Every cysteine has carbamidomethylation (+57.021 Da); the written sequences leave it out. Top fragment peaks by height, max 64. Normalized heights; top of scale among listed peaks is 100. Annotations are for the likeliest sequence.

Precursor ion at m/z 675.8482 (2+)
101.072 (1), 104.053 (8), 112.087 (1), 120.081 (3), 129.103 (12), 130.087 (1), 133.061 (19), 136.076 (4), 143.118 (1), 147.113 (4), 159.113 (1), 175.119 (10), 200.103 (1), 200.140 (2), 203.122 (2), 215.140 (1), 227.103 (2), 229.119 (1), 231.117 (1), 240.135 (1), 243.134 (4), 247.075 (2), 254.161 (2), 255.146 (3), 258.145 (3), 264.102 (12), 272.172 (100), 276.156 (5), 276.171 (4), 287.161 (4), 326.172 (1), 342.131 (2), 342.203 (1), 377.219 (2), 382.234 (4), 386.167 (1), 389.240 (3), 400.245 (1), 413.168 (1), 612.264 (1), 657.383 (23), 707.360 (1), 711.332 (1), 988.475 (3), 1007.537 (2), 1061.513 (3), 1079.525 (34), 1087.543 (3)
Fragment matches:
y1 +R 175.119
y2 +P 272.172
b2 +EL 243.134
b6 707.360
b9 +EKD 1079.525
y2-H2O 254.161
y2-NH3 255.146
b9-H2O 1061.513
a2 215.140
int. EK-H2O 240.135
int. EK 258.145
Imm-R-NH3 112.087
Peptide: ELLTLDEKDPR and a sodium ion in place of a proton (+21.982 Da), position not fixed by the fragments, outside chance

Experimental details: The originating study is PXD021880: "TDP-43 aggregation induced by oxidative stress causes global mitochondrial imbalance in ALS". Sample: Mus musculus. Peptides were produced with trypsin as the protease. Acquired on Q Exactive HF. These are deconvoluted peaks, so an ion of higher charge, the precursor included, can appear at its 1+ m/z.